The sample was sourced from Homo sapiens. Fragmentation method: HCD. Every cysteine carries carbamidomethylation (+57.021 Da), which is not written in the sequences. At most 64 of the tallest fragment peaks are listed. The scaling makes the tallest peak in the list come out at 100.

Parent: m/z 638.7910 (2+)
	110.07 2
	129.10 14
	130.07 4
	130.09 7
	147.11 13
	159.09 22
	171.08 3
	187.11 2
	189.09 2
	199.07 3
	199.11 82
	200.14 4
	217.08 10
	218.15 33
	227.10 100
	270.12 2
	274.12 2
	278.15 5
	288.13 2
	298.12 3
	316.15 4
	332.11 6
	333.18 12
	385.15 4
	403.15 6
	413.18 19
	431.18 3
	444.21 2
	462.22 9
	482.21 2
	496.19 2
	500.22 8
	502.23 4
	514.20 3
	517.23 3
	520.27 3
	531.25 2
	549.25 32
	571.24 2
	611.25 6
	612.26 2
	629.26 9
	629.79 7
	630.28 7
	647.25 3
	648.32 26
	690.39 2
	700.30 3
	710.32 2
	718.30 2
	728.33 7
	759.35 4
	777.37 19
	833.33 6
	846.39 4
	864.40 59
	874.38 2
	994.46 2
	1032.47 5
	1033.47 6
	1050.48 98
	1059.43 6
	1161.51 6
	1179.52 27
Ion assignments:
129.10: y1-H2O+
130.09: y1-NH3+
147.11: y1+
159.09: imm W
187.11: int VS
189.09: int SE-CO
199.07: int SE-H2O
199.11: a2+
200.14: y2-H2O+
217.08: int SE
218.15: y2+
227.10: b2+
274.12: int WS
316.15: y3-NH3+
332.11: int SED
333.18: y3+
413.18: b3+
431.18: int VSED
444.21: y4-H2O+
462.22: y4+
482.21: b4-H2O+
500.22: b4+
517.23: y9-NH3++
531.25: y5-H2O+
549.25: y5+
611.25: b5-H2O+
629.26: b5+
629.79: prec-H2O++
630.28: prec-NH3++
648.32: y6+
710.32: b6-H2O+
728.33: b6+
759.35: y7-H2O+
777.37: y7+
846.39: y8-H2O+
864.40: y8+
1032.47: y9-H2O+
1033.47: y9-H2O+ 13C
1050.48: y9+
1059.43: b9+
1161.51: y10-H2O+
1179.52: y10+
Call: PEWSEVSEDAK
Estimated probability: 0.99
Modified residues: none
Chemical formula: C55H81N13O22
Calculated monoisotopic mass: 1275.5619 Da
Precursor error: +4.3 ppm
Share of listed intensity explained: 91%
Bond coverage: 10 of 10
Protein: MAP kinase-activated protein kinase 3 (MAPKAPK3, Q16644)
Organism: Homo sapiens
Precursor neutral mass: 1275.567 Da
Order not fixed by the main ion series: none